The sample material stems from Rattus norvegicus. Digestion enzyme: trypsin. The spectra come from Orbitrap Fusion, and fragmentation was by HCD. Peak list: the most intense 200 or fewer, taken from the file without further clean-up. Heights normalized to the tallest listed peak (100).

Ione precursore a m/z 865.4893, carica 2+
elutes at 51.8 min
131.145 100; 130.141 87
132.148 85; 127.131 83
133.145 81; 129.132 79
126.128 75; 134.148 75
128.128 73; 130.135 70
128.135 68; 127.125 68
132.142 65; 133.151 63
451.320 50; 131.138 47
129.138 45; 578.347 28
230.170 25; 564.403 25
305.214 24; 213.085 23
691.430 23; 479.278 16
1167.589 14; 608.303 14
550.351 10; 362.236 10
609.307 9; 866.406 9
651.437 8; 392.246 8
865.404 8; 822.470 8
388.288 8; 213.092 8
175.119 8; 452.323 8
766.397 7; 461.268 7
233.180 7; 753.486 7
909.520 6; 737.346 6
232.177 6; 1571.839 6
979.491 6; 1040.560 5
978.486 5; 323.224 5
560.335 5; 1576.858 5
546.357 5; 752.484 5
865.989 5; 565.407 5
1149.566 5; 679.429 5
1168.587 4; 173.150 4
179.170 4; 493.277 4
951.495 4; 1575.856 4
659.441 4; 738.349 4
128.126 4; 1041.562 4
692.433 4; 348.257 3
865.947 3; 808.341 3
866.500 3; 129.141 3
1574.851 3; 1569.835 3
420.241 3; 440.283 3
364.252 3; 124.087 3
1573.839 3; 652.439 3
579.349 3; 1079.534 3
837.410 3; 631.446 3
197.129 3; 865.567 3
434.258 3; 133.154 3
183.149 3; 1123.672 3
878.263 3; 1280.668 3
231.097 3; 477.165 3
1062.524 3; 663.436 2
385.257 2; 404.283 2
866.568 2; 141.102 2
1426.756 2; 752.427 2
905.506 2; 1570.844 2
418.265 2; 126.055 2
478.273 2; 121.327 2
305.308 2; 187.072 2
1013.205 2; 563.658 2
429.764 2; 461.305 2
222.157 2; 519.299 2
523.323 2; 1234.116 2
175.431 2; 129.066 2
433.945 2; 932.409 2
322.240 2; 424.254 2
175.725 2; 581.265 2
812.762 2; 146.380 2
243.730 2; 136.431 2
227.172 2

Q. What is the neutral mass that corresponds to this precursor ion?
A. 1728.964 Da, the result of (m/z minus 1.00728) times 2.

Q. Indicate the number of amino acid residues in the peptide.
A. 10 residues in total.

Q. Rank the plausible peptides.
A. [TMTpro]-GMDEQLTSLK[TMTpro], high

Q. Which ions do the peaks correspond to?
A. reporter at 126.13 | reporter at 127.13 | reporter at 127.13 | reporter at 128.13 | reporter at 128.13 | reporter at 128.14 | reporter at 129.13 | reporter at 129.14 | reporter at 129.14 | reporter at 130.14 | reporter at 130.14 | reporter at 131.14 | reporter at 131.15 | reporter at 132.14 | reporter at 132.15 | reporter at 133.15 | reporter at 133.15 | reporter at 133.15 | reporter at 134.15 | cleaved tag at 305.21 | b1 at 362.24 | y1 at 451.32 | y1 isotope at 452.32 | b2 at 493.28 | y2 at 564.40 | y2 isotope at 565.41 | b3 at 608.30 | b3 isotope at 609.31 | y3 at 651.44 | y3 isotope at 652.44 | b4 at 737.35 | b4 isotope at 738.35 | y4 at 752.48 | b6 at 978.49 | b6 isotope at 979.49 | b7 at 1079.53

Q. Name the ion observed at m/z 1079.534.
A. mz=1079.534; ion=b7; description=the first 7 residues (GMDEQLT), charge 1+

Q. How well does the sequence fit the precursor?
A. Referenced to the computed m/z of 865.4861, the error is +3.7 ppm.

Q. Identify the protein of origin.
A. Utrophin (Utrn, G3V7L1), residues 1513 to 1522.

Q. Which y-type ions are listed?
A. y1, y2, y3 and y4.